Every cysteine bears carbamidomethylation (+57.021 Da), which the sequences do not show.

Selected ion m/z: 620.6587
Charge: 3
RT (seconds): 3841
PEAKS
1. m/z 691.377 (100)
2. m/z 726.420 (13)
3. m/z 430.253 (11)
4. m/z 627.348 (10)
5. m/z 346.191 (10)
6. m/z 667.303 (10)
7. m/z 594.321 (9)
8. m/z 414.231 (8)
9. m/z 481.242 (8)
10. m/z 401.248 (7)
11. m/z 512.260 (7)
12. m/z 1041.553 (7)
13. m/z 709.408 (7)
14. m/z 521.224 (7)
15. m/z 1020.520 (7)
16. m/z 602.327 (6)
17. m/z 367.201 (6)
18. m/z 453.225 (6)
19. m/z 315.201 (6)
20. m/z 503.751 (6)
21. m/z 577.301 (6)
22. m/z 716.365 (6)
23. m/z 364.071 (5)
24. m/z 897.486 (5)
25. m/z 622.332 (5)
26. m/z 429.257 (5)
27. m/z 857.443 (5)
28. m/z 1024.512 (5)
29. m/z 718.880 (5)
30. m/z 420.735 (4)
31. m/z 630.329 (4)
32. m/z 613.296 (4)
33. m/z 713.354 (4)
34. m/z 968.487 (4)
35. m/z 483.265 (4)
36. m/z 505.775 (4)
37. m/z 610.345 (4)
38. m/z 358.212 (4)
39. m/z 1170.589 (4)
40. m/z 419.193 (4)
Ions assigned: y3 = 367.201 | y4 = 481.242 | y5 = 594.321 | y6 = 691.377 | y6++ = 346.191 | y10 = 1020.520 | y14++ = 716.365 | b4 = 429.257 | b6 = 627.348 | b7 = 726.420 | b9 = 897.486 | b11 = 1041.553 | y5-NH3 = 577.301 | b11-NH3 = 1024.512 | int. PLF = 358.212
Peptide: APLFPTVNGSGQPINYGK [99%]
Formula: C85H130N22O25
Matched intensity: 59%
Bond coverage: 10 of 17
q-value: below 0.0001
Protein: TonB-linked outer membrane protein, SusC/RagA family (SAMN05444388_101374, A0A1M5GE35)
Taxon: Flavobacterium johnsoniae

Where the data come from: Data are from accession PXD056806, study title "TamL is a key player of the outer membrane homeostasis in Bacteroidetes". Origin (species): Flavobacterium johnsoniae. Recorded for this sample: medium: CYE medium. The enzyme used for digestion was trypsin. The data come from timsTOF Pro.